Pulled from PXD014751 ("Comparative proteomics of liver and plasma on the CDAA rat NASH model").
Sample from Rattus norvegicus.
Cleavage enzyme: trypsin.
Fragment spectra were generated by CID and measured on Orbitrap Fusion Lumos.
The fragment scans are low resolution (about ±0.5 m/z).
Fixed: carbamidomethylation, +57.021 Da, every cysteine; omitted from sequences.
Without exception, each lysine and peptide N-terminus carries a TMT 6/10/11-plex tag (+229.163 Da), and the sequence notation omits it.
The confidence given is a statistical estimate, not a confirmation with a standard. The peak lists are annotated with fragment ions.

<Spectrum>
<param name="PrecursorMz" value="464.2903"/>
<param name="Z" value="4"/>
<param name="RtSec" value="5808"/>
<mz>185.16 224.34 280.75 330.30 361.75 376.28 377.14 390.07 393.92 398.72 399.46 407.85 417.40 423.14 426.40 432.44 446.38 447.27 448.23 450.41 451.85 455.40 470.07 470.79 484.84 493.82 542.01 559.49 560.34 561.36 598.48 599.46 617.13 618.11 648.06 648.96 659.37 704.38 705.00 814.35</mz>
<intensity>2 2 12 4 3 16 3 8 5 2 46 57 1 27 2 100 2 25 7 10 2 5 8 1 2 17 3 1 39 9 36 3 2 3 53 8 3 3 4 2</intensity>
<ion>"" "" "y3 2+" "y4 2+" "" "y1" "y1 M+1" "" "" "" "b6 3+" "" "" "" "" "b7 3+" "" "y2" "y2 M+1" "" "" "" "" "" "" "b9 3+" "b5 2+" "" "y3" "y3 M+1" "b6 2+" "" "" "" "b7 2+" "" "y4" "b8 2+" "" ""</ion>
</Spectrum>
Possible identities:
* KDHENIVIAK [very high]
Modified residues: only the fixed ones; Formula: C75[13C]12H147N18[15N]3O22; Calculated monoisotopic mass: 1853.1343 Da; Backbone bonds with an ion: 5 of 9; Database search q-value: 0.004; Protein match: Protein disulfide-isomerase (P4hb, P04785); Location: 417-426; Measured neutral mass: 1853.132 Da; Specificity: one end was not made by the enzyme; Order not fixed by the main ion series: K1-N5